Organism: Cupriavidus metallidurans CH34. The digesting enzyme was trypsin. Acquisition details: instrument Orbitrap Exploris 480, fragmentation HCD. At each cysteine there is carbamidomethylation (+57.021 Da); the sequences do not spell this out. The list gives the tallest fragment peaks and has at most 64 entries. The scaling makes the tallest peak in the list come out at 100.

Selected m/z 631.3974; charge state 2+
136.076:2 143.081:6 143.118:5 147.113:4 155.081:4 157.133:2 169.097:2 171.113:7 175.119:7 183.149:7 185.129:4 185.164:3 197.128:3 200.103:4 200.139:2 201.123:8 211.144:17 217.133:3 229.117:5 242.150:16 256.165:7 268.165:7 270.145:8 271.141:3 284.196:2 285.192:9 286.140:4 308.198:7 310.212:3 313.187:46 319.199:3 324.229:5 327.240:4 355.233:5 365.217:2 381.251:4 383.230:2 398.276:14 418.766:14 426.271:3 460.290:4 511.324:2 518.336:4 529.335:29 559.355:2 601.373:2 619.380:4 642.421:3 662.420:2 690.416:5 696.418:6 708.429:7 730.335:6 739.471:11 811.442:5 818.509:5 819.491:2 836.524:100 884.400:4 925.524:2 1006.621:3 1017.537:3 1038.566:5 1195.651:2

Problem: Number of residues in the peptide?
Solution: Its length is 13 residues.

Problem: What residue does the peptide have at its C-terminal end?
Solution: It is lysine (K).

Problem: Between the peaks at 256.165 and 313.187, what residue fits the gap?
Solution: Delta = 57.022; match: glycine (G) (residue mass 57.021).

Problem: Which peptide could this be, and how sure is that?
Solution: AALGIPPLPLTAK (confidence 0.99)

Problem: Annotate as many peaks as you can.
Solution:
m/z 143.081: b(2)
m/z 143.118: internal-LG-CO
m/z 147.113: y(1)
m/z 157.133: internal-AL-CO
m/z 171.113: internal-LG
m/z 183.149: internal-IP-CO
m/z 185.129: internal-AL
m/z 200.139: y(2)-H2O
m/z 201.123: y(2)-NH3
m/z 211.144: internal-IP
m/z 242.150: internal-ALG
m/z 256.165: b(3)
m/z 268.165: internal-GIP
m/z 284.196: internal-LGI
m/z 285.192: a(4)
m/z 308.198: internal-IPP
m/z 313.187: b(4)
m/z 319.199: y(3)
m/z 324.229: internal-LPL
m/z 355.233: internal-ALGI
m/z 365.217: internal-GIPP
m/z 381.251: internal-LGIP
m/z 383.230: internal-PLTA
m/z 398.276: a(5)
m/z 418.766: y(8)²⁺
m/z 426.271: b(5)
m/z 511.324: y(5)-H2O
m/z 518.336: internal-PPLPL
m/z 529.335: y(5)
m/z 619.380: internal-PPLPLT
m/z 642.421: y(6)
m/z 739.471: y(7)
m/z 818.509: y(8)-H2O
m/z 819.491: y(8)-NH3
m/z 836.524: y(8)
m/z 1006.621: y(10)

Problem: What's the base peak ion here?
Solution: mz=836.524; ion=y(8); description=the last 8 residues (PPLPLTAK), charge 1+

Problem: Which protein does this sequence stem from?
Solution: Aconitate hydratase B (acnB, Q1LCH1), residues 13 to 25.

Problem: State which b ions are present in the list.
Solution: b2, b3, b4 and b5.

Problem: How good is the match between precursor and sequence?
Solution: The deviation from the calculated m/z of 631.3976 is -0.2 ppm.